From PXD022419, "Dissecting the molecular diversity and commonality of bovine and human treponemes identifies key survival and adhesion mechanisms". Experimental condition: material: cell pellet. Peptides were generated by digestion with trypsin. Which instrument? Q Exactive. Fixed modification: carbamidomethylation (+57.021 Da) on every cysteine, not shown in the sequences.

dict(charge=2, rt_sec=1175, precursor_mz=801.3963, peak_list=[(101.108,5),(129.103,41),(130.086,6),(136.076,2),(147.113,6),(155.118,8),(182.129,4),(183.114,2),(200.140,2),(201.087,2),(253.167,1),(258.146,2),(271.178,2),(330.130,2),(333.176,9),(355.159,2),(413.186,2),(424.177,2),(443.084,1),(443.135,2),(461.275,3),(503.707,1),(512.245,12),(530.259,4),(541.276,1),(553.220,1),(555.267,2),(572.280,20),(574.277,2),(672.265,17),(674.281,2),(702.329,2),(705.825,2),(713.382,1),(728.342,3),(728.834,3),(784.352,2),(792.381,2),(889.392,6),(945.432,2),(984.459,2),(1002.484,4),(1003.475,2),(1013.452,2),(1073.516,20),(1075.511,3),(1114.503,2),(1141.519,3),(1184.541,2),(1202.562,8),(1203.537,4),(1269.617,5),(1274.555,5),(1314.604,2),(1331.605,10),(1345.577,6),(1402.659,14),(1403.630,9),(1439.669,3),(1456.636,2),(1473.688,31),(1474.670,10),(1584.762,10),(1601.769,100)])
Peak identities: {"a1": 101.108, "y1-18": 129.103, "y1-17": 130.086, "imm. Y": 136.076, "y1": 147.113, "b2-18": 182.129, "b2-17": 183.114, "b2": 200.140, "b3-18": 253.167, "y2-18": 258.146, "b3": 271.178, "int. AEE": 330.130, "y3": 333.176, "y4": 461.275, "b5-17": 512.245, "b7": 713.382, "b13(2+)": 728.342, "y13-17(2+)": 728.834, "parent-18(2+)": 792.381, "y7": 889.392, "y8-18": 984.459, "y8": 1002.484, "y9": 1073.516, "b10": 1141.519, "y10-18": 1184.541, "y10": 1202.562, "b11": 1269.617, "y11-17": 1314.604, "y11": 1331.605, "y12": 1402.659, "y13-17": 1456.636, "y13": 1473.688}
Sequence: KAAEEALYNEKGEK + a sodium ion in place of a proton (+21.982 Da) (site open)
Conf.: 0.90
Runners-up: none